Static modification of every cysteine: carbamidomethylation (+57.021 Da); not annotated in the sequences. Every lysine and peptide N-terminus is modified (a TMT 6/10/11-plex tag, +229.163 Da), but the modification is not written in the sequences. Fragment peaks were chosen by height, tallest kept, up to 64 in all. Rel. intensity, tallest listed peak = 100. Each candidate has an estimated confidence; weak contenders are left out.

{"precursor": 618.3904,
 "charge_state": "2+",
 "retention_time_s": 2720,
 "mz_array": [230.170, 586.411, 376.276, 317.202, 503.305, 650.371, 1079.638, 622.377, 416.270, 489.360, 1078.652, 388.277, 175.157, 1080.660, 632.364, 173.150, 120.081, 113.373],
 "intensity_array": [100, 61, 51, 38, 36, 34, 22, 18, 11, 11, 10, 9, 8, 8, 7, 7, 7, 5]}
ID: SVSFPIK
Match confidence: firm, 99%
Other candidates: none
Molecular formula: C53[13C]8H100N10[15N]2O14; Theoretical neutral mass: 1234.7691 Da; Precursor error: -2.3 ppm; Explained intensity: 86%; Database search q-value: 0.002; Neutral mass: 1234.766 Da; Stretches of unproven order: none
Peaks accounted for: {"imm. F": 120.081, "cleaved tag": 230.170, "b1": 317.202, "y1": 376.276, "a2": 388.277, "b2": 416.270, "y2": 489.360, "b3": 503.305, "y3": 586.411, "a4": 622.377, "b4-H2O": 632.364, "b4": 650.371}

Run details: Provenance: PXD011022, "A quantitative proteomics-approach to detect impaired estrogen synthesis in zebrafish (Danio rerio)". Biological source: Danio rerio. Sample details: material: liver; time: 21 days exposure. Proteolysis: trypsin. Mass spectrometer: Q Exactive.